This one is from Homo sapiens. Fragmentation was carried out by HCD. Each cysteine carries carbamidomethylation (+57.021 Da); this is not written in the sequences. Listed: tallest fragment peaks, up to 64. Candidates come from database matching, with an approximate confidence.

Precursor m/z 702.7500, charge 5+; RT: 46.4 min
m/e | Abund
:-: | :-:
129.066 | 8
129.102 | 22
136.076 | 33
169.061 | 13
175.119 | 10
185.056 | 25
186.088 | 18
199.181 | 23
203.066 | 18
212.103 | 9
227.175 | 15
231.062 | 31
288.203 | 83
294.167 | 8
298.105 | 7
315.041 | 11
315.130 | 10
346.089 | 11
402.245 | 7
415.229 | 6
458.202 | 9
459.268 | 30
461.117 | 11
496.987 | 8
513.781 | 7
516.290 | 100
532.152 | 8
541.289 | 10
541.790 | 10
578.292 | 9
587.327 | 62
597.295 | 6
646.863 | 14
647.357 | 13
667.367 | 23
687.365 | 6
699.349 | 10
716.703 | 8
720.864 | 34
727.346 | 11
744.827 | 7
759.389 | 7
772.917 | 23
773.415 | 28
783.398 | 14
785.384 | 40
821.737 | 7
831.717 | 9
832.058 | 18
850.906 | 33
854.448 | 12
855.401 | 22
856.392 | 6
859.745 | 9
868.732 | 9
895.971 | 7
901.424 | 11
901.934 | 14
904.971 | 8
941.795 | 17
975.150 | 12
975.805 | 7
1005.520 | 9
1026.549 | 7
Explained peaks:
  175.12 y1
  402.25 y3
  459.27 y4
  516.29 y5
  587.33 y6
  294.17 y6++
  720.86 y14++
  785.38 y15++
  850.91 y16++
  901.42 y17++
  975.15 b26+++
  854.45 y9-H2O
  699.35 prec-NH3^5
  186.09 internal-AGG
  136.08 Y immonium
Best hit: GN[+0.9840]TIALFFRSLLPNYTMEGERPEEGVAGGLNR
Conf.: 0.55
Other possibilities: GNTIALFFRSLLPN[+0.9840]YTMEGERPEEGVAGGLNR (prob. 0.25); GNTIALFFRSLLPNYTMEGERPEEGVAGGLNR as its M+1 isotope (prob. 0.05)
Species: Homo sapiens